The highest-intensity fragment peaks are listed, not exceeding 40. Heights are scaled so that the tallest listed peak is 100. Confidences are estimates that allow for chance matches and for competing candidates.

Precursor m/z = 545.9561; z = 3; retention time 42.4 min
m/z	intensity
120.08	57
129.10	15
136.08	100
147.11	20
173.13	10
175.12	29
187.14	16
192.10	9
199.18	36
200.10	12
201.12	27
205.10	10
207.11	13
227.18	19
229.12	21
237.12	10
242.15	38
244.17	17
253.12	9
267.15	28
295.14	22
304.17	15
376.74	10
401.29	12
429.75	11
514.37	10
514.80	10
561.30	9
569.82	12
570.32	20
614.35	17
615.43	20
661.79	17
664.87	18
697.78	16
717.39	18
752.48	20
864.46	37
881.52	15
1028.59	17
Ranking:
#1 GSYTAQFEHTILLR | 99%
Formula: C74H114N20O22
Error: +2.9 ppm
Explained intensity: 50%
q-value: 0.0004
Source protein: Methionine aminopeptidase 2 (METAP2, P50579)
Protein's organism: Homo sapiens
Neutral mass: 1634.846 Da
Peaks accounted for: 136.08 -> Y immonium, 120.08 -> F immonium, 199.18 -> int IL-CO, 175.12 -> y1, 570.32 -> y9-NH3++, 752.48 -> y6, 227.18 -> int IL, 664.87 -> y11++, 614.35 -> y10++, 1028.59 -> y8, 881.52 -> y7, 569.82 -> y9-H2O++, 401.29 -> y3, 200.10 -> int AQ, 514.80 -> y8++, 376.74 -> y6++, 514.37 -> y4

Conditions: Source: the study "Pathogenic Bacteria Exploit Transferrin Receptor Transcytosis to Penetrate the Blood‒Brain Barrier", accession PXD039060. Origin (species): Homo sapiens. Sample details: strain: HBMEC (human brain microvascular endothelial cells). Cleaved with trypsin. Data were collected with HCD fragmentation on Q Exactive HF.